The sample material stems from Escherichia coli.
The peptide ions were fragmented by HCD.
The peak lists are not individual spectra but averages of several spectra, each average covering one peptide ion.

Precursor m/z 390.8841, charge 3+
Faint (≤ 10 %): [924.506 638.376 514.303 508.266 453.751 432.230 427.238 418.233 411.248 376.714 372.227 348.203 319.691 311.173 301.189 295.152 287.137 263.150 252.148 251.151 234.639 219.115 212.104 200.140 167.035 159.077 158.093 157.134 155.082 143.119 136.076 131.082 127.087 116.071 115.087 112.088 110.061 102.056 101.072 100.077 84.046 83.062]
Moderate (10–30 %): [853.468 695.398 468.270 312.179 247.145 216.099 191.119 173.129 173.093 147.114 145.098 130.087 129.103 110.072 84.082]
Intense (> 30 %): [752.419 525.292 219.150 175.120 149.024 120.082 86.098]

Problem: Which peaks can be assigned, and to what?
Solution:
y1 +R 175.120
y2 +H 312.179
y3 +V 411.248
y4 +G 468.270
y4 2+ 234.639
y5 +G 525.292
y5 2+ 263.150
y6 +I 638.376
y6 2+ 319.691
y7 +G 695.398
y7 2+ 348.203
y8 +G 752.419
y8 2+ 376.714
y9 +T 853.468
y9 2+ 427.238
y10 +A 924.506
b2 +VF 247.145
y1-NH3 158.093
y2-NH3 295.152
y5-NH3 508.266
y9-H2O 2+ 418.233
y10-H2O 2+ 453.751
a2 219.150
int(TG-CO) 131.082
int(AT-CO) 145.098
int(AT-H2O) 155.082
int(TG) 159.077
int(AT) 173.093
int(FA-CO) 191.119
int(TGG) 216.099
int(FA) 219.115
int(ATGG) 287.137
Imm-L/I 86.098
Imm-H 110.072
Imm-R-NH3 112.088
Imm-F 120.082

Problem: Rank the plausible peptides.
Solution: VFATGGIGGVHR
Probability correct: 0.99

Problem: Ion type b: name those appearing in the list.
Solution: b2.

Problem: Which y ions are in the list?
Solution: y1, y2, y3, y4, y5, y6, y7, y8, y9 and y10.

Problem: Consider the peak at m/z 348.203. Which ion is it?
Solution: m/z: 348.203 | Ion: y7 2+ | Description: the last 7 residues (GIGGVHR), charge 2+